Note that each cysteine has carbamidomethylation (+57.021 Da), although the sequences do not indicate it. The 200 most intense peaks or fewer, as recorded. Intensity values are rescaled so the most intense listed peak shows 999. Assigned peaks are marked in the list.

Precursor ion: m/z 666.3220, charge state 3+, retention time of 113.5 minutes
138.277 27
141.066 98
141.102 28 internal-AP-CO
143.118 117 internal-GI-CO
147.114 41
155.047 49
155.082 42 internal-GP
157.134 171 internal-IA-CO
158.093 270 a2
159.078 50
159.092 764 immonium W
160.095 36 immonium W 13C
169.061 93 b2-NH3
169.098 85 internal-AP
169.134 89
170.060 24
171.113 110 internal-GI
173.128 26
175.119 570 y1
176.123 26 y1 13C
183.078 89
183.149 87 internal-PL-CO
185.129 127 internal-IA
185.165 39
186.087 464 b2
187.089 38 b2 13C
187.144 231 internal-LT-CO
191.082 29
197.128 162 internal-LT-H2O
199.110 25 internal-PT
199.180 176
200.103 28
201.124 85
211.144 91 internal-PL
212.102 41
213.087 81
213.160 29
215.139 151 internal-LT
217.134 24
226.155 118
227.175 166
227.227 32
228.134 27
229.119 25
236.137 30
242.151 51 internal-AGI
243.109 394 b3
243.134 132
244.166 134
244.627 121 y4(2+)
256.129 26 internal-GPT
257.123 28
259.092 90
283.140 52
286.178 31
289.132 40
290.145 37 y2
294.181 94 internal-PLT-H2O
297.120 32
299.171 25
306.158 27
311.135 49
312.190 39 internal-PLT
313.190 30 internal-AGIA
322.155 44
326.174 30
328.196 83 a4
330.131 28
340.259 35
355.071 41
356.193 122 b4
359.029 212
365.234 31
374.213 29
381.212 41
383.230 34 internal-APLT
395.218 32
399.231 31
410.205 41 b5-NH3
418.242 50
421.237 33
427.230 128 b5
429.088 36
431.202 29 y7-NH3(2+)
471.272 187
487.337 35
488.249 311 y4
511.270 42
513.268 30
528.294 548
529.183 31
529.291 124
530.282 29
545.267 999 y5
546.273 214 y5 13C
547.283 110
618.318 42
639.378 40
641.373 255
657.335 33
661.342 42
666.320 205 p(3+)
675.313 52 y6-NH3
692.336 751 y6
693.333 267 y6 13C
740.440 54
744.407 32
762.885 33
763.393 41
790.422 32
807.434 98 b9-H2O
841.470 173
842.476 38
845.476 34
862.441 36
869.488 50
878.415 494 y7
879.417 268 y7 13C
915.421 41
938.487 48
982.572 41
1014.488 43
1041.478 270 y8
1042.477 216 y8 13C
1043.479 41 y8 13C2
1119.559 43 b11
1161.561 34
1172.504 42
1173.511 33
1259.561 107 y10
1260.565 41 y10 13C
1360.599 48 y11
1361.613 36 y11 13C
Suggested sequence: NAGIAPLTSMYWFGPTDR (99%)
Modifications: none
Chemical formula: C91H133N23O26S
Error: -3.6 ppm
Protein: Glucans biosynthesis protein G (Pden_1314, A1B1M5)
Position in protein: 282-299
Protein's organism: Paracoccus denitrificans
Neutral mass: 1995.944 Da
Order not shown by the fragments: N1-A2, P6-L7, S9-M10, P15-T16

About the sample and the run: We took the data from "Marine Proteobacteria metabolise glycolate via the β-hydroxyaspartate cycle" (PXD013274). The material is from Paracoccus denitrificans PD1222. The enzyme used for digestion was trypsin. The instrument in this experiment was Q Exactive.